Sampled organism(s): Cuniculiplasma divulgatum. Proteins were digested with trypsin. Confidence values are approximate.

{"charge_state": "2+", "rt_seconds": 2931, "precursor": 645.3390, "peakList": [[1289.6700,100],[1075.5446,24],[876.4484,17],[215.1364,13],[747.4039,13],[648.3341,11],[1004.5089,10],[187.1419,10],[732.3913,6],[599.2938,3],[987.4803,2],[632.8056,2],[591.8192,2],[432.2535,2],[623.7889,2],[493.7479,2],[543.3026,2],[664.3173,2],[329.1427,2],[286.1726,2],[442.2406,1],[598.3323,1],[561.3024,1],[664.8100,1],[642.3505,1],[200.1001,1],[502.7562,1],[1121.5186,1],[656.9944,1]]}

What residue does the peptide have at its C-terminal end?
Arginine, R.

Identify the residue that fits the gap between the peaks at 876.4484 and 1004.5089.
The gap amounts to 128.0605; the matching residue is glutamine (Q) at residue mass 128.0586.

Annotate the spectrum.
561.3024 y(5), 648.3341 y(6), 747.4039 y(7), 876.4484 y(8), 1004.5089 y(9), 502.7562 y(9)++, 1075.5446 y(10), 642.3505 b(6), 987.4803 y(9)-NH3, 493.7479 y(9)-H2O++, 1289.6700 precursor

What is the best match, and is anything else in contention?
- TLAQEVSESGIR (confident)

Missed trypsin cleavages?
Count: 0.

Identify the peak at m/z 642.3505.
m/z 642.3505: b(6), the first 6 residues (TLAQEV), charge 1+.

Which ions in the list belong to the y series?
y5, y6, y7, y8, y9 and y10.

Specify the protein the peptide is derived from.
Short-chain dehydrogenase/reductase SDR (CSP5_1858, A0A1N5WJG8), residues 184 to 195; the same sequence is also encoded elsewhere (other genes: 1).